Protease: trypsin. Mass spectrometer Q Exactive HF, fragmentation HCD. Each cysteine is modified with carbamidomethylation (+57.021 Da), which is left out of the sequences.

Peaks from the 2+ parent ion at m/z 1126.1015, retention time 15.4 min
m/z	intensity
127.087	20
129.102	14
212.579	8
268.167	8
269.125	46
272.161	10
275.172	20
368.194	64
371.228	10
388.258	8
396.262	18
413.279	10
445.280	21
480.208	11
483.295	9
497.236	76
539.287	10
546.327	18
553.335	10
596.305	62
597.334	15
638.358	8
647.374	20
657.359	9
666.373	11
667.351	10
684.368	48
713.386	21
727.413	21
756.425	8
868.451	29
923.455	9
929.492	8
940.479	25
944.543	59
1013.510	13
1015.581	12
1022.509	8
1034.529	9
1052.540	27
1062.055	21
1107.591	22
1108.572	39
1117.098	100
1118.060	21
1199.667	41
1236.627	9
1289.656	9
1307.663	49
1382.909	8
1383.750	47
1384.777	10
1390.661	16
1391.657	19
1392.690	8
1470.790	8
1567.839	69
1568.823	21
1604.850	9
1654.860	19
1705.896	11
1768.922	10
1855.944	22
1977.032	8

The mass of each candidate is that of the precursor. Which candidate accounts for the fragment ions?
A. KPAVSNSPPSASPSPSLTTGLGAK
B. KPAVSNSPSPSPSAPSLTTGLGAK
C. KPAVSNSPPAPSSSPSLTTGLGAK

(B)
Per candidate, the matched b and y ions number 21 for A, 25 for B and 21 for C.

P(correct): 99%
Matched peaks: p-18^2 at 1117.098 | y17 at 1567.839 | y10 at 944.543 | b14 at 1307.663 | b7 at 684.368 | y15 at 1383.750 | y13 at 1199.667 | b9 at 868.451 | b11 at 1052.540 | y20 at 1855.944 | y23^2 at 1062.055 | y5 at 445.280 | y3 at 275.172 | y7 at 647.374 | y18 at 1654.860 | b4 at 396.262 | y6 at 546.327 | b6 at 597.334 | y1-18 at 129.102 | y11 at 1015.581 | b18 at 1705.896 | y19 at 1768.922 | y4-17 at 371.228 | int TGL at 272.161 | b13 at 1236.627 | b5 at 483.295 | b11-18 at 1034.529 | b14-18 at 1289.656 | b21 at 1977.032 | int PAV at 268.167 | y4 at 388.258 | y16 at 1470.790